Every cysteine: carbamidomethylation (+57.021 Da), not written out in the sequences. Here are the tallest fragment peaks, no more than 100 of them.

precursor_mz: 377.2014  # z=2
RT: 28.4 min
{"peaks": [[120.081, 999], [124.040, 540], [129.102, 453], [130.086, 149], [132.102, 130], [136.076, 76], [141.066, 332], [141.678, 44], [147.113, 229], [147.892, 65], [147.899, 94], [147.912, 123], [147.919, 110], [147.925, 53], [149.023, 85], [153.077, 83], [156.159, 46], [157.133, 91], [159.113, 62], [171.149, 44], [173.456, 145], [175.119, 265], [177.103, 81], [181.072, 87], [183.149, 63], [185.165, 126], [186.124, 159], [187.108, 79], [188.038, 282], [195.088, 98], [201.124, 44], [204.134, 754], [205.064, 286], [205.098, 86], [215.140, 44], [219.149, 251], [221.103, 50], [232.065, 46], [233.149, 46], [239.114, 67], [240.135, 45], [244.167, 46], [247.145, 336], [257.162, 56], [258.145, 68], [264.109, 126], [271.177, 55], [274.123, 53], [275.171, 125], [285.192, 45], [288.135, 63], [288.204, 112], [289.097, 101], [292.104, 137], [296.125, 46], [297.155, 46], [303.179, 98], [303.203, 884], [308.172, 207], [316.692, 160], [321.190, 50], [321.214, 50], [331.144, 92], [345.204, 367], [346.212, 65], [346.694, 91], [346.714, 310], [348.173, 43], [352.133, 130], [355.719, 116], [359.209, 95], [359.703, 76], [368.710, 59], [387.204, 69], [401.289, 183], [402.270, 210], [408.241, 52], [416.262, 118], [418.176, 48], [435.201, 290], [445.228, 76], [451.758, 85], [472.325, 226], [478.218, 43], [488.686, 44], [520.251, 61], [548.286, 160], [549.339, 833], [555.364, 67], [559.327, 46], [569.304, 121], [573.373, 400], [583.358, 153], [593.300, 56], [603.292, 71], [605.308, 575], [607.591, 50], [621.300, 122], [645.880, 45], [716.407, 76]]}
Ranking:
* GM[Oxidation]FVVGK - 99%
Chemical formula: C34H56N8O9S; Theoretical neutral mass: 752.3891 Da; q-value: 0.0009; Protein match: Acyl-CoA synthetase (AMP-forming) / AMP-acid ligase (cbdbA894, A0A916KMG7); Location: 338-344; Measured neutral mass: 752.388 Da
Fragment annotation: 120.08: immonium F | 303.20: y3 | 549.34: y5 | 204.13: y2 | 129.10: y1-H2O | 345.20: p-CH4SO(2+) | 141.07: b2-CH4SO | 205.06: b2 | 147.11: y1 | 402.27: y4 | 186.12: y2-H2O | 130.09: y1-NH3 | 352.13: b3 | 275.17: y5(2+) | 187.11: y2-NH3 | 387.20: b4-CH4SO | 346.21: FVV internal | 288.14: b3-CH4SO | 285.19: y3-H2O

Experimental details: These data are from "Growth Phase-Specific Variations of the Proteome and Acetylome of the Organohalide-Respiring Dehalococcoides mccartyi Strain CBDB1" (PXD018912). The sample was prepared from Dehalococcoides mccartyi CBDB1. Conditions of this sample: strain: CBDB1; material: cells; medium: carbonate-buffered synthetic medium with acetate, hydrogen and 1,2,3-trichlorobenzene. Digestion enzyme: trypsin.